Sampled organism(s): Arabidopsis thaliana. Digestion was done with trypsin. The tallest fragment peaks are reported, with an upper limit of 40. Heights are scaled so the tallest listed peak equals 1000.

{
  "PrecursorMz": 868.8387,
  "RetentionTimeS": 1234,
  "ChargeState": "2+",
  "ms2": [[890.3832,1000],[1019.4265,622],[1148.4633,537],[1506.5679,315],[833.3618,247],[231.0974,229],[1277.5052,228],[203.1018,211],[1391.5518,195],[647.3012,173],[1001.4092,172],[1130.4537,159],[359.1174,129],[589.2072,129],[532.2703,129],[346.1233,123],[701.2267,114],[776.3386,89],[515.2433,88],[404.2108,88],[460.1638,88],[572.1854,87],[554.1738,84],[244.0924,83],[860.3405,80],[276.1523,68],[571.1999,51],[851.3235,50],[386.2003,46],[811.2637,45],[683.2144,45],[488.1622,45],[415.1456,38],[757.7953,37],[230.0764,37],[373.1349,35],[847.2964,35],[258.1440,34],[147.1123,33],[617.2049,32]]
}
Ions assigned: y1 = 147.1123, a2 = 203.1018, int(DN) = 230.0764, b2 = 231.0974, int(NE) = 244.0924, y2-H2O = 258.1440, y2 = 276.1523, b3 = 346.1233, int(EDN) = 359.1174, int(NEE) = 373.1349, y3-H2O = 386.2003, y3 = 404.2108, b4 = 460.1638, int(EDNE) = 488.1622, y4-NH3 = 515.2433, y4 = 532.2703, b5-H2O = 571.1999, b5-NH3 = 572.1854, b5 = 589.2072, y5 = 647.3012, b6-NH3 = 701.2267, y6 = 776.3386, y7 = 833.3618, b7 = 847.2964, y8 = 890.3832, y9-H2O = 1001.4092, y9 = 1019.4265, y10-H2O = 1130.4537, y10 = 1148.4633, y11 = 1277.5052, y12 = 1391.5518, y13 = 1506.5679
Proposed sequence: TEDNEEEGGEDQQEK (very strong)
Modifications: none
Formula: C66H101N19O36
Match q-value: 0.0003
Observed mass: 1735.663 Da